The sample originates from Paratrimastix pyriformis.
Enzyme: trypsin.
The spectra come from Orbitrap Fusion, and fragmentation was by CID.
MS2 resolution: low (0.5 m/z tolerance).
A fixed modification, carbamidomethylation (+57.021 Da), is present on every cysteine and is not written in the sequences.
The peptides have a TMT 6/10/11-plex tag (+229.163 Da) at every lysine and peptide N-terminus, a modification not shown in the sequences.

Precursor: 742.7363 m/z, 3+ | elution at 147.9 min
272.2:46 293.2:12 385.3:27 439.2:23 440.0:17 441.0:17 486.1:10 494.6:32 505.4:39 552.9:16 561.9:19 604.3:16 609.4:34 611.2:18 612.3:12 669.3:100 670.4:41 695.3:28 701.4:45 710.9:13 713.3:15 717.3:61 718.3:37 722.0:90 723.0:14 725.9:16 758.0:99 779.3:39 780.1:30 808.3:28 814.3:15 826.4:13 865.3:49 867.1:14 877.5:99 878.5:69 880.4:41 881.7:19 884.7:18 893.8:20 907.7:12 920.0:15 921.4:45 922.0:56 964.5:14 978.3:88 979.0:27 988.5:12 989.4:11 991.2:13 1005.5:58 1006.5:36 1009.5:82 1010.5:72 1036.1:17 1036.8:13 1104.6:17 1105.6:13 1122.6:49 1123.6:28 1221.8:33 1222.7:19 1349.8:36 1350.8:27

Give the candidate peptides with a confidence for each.
MNELYELVQHAGNIIPR
P(correct): 99%

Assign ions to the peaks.
y6	669.3
y8	877.5
b15++	978.3
b6	1009.5
y8 isotope	878.5
b4	717.3
y9	1005.5
b7	1122.6
b13++	865.3
y2	272.2
b14++	921.4
b5	880.4
y6 isotope	670.4
b11++	779.3
y9 isotope	1006.5
b9	1349.8
y11++	609.4
b8	1221.8
b7 isotope	1123.6
b12++	808.3
y3	385.3
b9 isotope	1350.8
y8++	439.2
b8 isotope	1222.7
b8++	611.2
y10	1104.6
y10++	552.9
b3	604.3
y9-NH3	988.5
y8+++	293.2

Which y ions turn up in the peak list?
y2, y3, y6, y8, y9, y10 and y11.

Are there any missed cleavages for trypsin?
No missed cleavages.

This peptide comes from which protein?
Vacuolar protein sorting-associated protein 35 (PAPYR_12477, A0ABQ8U1U7), residues 105 to 121.

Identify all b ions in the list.
b3, b4, b5, b6, b7, b8, b9, b11, b12, b13, b14 and b15.